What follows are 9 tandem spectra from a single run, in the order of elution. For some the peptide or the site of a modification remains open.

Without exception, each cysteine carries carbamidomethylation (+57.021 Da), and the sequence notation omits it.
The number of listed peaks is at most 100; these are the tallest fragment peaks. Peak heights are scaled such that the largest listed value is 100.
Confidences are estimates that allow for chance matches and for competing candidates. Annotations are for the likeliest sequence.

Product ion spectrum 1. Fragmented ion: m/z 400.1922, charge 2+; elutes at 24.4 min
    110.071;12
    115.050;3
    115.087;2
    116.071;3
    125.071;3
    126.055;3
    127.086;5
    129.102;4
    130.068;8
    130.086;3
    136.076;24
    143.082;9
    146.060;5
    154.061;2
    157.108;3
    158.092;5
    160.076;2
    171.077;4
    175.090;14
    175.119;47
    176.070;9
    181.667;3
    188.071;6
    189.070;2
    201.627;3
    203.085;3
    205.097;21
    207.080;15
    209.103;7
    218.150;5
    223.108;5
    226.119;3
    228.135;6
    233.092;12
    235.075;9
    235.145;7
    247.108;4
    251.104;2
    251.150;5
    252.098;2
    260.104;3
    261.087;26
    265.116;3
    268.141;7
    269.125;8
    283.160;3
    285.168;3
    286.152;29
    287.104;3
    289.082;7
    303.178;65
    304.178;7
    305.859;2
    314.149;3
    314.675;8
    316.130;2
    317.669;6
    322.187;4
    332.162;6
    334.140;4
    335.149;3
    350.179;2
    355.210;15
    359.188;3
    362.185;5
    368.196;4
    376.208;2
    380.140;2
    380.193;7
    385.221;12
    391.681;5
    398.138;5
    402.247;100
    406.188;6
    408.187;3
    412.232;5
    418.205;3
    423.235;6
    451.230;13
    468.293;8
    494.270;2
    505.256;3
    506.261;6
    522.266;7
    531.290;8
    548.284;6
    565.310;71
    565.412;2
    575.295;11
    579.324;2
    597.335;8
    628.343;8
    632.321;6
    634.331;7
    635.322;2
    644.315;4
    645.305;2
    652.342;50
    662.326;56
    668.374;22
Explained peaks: 157.108 y1-H2O | 158.092 y1-NH3 | 171.077 b2-CH4SO | 175.119 y1 | 207.080 a2 | 235.075 b2 | 283.160 y5^2 | 304.178 y2-H2O | 317.669 y6-H2O^2 | 322.187 y2 | 368.196 precursor-CH4SO^2 | 391.681 precursor-NH3^2 | 494.270 y4 | 548.284 y5-NH3 | 565.310 y5 | 634.331 y6-H2O | 652.342 y6
Proposed sequence: M(ox)SATAFR (prob. 0.40); alternatively M(ox)ASTAFR (prob. 0.20); alternatively none of these (prob. 0.40)
Probably co-isolated: MAELHAK (2+), giving 203.085 b2 | 218.150 y2 | 355.210 y3 | 468.293 y4 | 597.335 y5 | 668.374 y6

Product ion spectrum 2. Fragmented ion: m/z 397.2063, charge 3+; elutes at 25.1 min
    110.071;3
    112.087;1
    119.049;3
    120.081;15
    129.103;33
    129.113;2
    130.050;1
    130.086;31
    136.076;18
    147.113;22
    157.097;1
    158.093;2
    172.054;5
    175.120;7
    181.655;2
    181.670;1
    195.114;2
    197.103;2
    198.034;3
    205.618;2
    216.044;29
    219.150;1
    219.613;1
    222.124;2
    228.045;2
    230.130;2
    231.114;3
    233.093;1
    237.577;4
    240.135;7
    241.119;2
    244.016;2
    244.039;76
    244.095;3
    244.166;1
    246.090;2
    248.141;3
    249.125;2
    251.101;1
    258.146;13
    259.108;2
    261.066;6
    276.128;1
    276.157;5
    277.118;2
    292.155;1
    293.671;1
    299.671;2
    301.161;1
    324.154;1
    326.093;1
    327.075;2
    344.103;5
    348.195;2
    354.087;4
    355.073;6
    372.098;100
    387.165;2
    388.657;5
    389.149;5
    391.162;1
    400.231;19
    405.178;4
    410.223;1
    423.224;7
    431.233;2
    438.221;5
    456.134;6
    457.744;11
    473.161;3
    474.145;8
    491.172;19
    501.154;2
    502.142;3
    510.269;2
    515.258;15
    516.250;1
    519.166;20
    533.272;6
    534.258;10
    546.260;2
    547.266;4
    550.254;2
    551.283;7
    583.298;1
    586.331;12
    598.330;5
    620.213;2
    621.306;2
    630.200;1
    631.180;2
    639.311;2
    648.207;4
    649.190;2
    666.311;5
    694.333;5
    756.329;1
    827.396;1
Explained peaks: 110.071 immonium H | 112.087 immonium R-NH3 | 129.113 a1 | 136.076 immonium Y | 158.093 y1-NH3 | 175.120 y1 | 219.613 b4^2 | 276.157 b5^2 | 301.161 b3 | 438.221 b4 | 510.269 y4 | 621.306 y5-H2O | 639.311 y5
Proposed sequence: RSGHLETAYR (prob. 0.30); alternatively none of these (prob. 0.70)

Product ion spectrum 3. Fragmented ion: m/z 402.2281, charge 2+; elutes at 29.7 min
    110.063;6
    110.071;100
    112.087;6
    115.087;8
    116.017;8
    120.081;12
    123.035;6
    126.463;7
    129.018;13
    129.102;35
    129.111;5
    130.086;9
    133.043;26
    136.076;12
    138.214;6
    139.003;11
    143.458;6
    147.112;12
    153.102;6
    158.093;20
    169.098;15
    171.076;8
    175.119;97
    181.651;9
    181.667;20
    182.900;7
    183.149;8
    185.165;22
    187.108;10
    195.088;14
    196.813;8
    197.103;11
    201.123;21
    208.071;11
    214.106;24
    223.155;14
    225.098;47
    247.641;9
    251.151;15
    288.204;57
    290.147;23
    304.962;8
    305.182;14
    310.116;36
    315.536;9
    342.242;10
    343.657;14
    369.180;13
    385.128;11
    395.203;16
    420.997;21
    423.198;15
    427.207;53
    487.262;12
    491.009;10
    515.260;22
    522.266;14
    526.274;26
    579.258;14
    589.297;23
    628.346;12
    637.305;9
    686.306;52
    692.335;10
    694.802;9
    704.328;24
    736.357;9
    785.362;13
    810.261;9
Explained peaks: none made
Proposed sequence: no confident match
Part of the spectrum fits: DGHLVCVHDR (3+), giving 175.119 y1 | 290.147 y2 | 310.116 b3 | 423.198 b4 | 427.207 y3 | 522.266 b5 | 526.274 y4 | 686.306 y5

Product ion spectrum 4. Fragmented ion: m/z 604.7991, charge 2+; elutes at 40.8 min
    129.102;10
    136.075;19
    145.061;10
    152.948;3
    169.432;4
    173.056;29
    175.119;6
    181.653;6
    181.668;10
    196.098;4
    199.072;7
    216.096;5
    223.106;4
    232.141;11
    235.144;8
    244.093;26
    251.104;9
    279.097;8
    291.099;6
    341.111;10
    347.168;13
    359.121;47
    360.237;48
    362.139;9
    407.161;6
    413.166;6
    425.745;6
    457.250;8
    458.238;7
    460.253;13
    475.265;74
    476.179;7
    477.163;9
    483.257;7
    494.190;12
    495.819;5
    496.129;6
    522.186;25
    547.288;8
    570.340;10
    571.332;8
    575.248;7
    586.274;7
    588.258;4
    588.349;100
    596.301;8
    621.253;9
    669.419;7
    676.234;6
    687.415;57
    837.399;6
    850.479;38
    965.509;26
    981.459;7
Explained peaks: none made
Proposed sequence: none found

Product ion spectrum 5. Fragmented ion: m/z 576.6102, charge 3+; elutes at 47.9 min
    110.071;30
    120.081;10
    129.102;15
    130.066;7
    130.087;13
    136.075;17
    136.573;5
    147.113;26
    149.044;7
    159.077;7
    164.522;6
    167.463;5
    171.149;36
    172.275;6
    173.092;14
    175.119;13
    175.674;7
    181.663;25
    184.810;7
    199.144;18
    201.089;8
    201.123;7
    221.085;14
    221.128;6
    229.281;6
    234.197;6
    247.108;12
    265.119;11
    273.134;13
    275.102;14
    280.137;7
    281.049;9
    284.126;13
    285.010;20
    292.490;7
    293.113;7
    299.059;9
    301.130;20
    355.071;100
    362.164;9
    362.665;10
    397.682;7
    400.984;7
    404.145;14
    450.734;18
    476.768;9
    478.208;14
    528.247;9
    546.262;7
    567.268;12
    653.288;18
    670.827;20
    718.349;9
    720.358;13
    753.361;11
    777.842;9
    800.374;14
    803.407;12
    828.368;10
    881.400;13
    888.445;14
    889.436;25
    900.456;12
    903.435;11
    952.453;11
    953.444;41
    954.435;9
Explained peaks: none made
Proposed sequence: no reliable match

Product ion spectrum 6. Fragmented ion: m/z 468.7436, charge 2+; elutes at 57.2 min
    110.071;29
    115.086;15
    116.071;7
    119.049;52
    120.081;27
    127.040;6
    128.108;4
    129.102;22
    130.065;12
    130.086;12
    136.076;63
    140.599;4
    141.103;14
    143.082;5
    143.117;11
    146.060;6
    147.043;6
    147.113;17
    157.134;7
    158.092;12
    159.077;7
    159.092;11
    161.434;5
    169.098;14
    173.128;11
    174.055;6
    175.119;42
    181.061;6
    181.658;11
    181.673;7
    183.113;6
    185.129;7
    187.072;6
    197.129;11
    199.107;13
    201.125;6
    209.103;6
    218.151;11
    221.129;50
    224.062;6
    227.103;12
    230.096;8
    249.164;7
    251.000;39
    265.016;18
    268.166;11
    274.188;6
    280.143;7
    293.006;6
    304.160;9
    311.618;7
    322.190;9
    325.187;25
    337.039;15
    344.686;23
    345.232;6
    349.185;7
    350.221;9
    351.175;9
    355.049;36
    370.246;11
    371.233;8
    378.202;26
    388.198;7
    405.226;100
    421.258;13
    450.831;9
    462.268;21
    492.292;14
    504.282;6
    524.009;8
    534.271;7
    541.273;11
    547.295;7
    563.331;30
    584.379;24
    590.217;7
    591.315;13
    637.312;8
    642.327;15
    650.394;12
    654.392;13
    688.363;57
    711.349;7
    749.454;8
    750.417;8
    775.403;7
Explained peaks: 120.081 immonium F | 158.092 y1-NH3 | 175.119 y1 | 221.129 a2 | 344.686 y6^2 | 349.185 y3 | 462.268 y4 | 591.315 y5 | 688.363 y6
Proposed sequence: TFPEISSR (prob. 0.80); alternatively none of these (prob. 0.20)
Probably co-isolated: VIHAAAPCPVQIK (3+), giving 147.113 y1 | 350.221 b3 | 421.258 b4 | 492.292 b5 | 563.331 b6 | 584.379 y5

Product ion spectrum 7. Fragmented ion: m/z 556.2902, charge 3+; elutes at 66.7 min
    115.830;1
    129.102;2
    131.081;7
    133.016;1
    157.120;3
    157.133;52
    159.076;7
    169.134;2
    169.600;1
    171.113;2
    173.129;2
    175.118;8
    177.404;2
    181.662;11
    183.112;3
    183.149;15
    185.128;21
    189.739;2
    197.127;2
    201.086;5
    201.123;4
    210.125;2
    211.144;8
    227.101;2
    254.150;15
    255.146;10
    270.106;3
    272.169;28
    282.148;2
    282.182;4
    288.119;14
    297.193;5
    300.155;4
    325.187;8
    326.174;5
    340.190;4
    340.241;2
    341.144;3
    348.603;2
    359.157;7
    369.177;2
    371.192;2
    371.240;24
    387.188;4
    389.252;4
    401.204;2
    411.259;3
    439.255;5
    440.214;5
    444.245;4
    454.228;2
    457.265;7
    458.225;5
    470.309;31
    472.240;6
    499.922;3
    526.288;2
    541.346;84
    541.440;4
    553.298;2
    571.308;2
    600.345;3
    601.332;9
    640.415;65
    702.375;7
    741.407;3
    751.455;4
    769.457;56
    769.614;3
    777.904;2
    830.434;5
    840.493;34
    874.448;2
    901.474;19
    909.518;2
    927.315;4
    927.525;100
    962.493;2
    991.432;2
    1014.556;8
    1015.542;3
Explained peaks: 171.113 b2 | 175.118 y1 | 297.193 a4 | 325.187 b4 | 440.214 b5 | 962.493 y8
Proposed sequence: LGPGDHKPVEDFLSR (prob. 0.40); alternatively none of these (prob. 0.60)
Probably co-isolated: ALSAEVAVVPR (2+), giving 185.128 b2 | 272.169 y2 | 371.240 y3 | 470.309 y4 | 472.240 b5 | 541.346 y5 | 571.308 b6 | 640.415 y6 | 769.457 y7 | 840.493 y8 | 927.525 y9

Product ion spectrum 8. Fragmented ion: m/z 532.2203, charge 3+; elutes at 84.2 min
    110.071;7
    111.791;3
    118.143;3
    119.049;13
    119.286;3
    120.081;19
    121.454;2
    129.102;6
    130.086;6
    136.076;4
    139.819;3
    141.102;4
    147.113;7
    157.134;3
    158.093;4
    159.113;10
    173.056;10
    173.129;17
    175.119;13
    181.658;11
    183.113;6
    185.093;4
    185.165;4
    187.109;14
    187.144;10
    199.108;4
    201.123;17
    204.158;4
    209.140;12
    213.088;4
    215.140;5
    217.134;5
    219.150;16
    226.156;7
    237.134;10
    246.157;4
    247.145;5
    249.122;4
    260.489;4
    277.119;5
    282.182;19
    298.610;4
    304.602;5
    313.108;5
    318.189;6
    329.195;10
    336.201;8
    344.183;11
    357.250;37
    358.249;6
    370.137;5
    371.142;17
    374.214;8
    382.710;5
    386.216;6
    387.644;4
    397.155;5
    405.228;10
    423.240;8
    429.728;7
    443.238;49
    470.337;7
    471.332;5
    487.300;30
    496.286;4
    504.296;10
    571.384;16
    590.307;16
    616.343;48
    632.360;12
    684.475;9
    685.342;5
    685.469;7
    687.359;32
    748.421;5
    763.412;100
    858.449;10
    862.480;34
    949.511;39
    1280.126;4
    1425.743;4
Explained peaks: none made
Proposed sequence: unknown
Part of the spectrum fits: LSVFELQAR (2+), giving 175.119 y1 | 201.123 b2 | 246.157 y2 | 374.214 y3 | 487.300 y4 | 616.343 y5 | 763.412 y6 | 862.480 y7 | 949.511 y8

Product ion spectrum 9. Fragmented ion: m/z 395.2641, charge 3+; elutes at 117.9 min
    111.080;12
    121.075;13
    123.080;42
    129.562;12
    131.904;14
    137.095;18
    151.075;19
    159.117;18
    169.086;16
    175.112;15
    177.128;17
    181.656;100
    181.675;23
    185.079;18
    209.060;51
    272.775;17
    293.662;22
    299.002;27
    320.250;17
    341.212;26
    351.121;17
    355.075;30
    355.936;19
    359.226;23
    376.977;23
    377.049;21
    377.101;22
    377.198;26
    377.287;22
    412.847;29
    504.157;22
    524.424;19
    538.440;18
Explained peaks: none made
Proposed sequence: not identified

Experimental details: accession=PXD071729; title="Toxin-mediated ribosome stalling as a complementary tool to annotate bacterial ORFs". Taxon: Mycobacterium tuberculosis H37Rv. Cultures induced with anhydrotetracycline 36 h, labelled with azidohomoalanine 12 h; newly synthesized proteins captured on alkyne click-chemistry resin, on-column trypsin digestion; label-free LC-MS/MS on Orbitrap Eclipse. Proteins were digested with trypsin. Instrument | Orbitrap Eclipse.